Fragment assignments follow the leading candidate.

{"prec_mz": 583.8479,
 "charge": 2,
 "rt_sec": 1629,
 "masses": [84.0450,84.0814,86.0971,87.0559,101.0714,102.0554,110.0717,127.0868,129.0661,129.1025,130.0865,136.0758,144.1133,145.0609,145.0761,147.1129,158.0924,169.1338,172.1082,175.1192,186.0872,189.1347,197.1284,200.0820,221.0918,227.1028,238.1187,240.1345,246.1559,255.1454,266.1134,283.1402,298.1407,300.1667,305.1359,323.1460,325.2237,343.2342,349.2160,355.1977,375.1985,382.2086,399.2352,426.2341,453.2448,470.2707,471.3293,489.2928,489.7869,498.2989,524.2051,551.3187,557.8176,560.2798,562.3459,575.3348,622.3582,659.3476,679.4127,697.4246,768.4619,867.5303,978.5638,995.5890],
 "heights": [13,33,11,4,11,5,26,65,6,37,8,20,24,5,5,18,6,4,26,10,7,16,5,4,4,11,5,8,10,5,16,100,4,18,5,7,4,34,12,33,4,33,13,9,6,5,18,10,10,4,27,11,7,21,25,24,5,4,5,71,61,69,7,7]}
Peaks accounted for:
- 84.0450: immonium E-H2O
- 84.0814: immonium K-NH3
- 101.0714: immonium Q
- 102.0554: immonium E
- 129.1025: y1-H2O+
- 130.0865: y1-NH3+
- 144.1133: a1+
- 147.1129: y1+
- 169.1338: int PV-CO
- 197.1284: int PV
- 227.1028: int PE
- 283.1402: b2-NH3+
- 298.1407: int APE
- 300.1667: b2+
- 325.2237: y3-H2O+
- 343.2342: y3+
- 349.2160: y6++
- 355.1977: int PEK
- 382.2086: b3-NH3+
- 399.2352: b3+
- 426.2341: int APEK
- 453.2448: b4-NH3+
- 470.2707: b4+
- 471.3293: y4+
- 489.2928: y9-H2O++
- 489.7869: y9-NH3++
- 498.2989: y9++
- 551.3187: int PEKPV
- 575.3348: precursor-NH3++
- 679.4127: y6-H2O+
- 697.4246: y6+
- 768.4619: y7+
- 867.5303: y8+
- 978.5638: y9-NH3+
- 995.5890: y9+
Suggested sequence: K(carb)QVAPEKPVK (80%); (carb)-KQVAPEKPVK (10%)
Same sequence; the site is what is uncertain.
Protein match: Activated RNA polymerase II transcriptional coactivator p15 (SUB1, P53999) | Residues: 29-38 | Organism: Homo sapiens | Measured neutral mass: 1165.681 Da

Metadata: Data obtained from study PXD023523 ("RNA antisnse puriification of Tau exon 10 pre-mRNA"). Origin (species): Homo sapiens. RNA antisense purification with mass spectrometry (RAP-MS) was used to identify RNA-binding proteins that interact with Tau pre-mRNA around exon 10 in UV-crosslinked SH-SY5Y neuroblastoma cells stably expressing a Tau minigene. Pull-downs with Tau minigene-targeting probes were compared with pull-downs using GAPDH mature mRNA probes as a negative control, two replicates each. Experimental condition: strain: SH-SY5Y; material: cells; genotype: stably expressing Tau minigene; treatment: GAPDH mRNA probe pull-down (control); extract: RNA antisense purification after UV crosslinking. Protease: trypsin. Fragmentation was carried out by HCD, with Q Exactive HF as the instrument.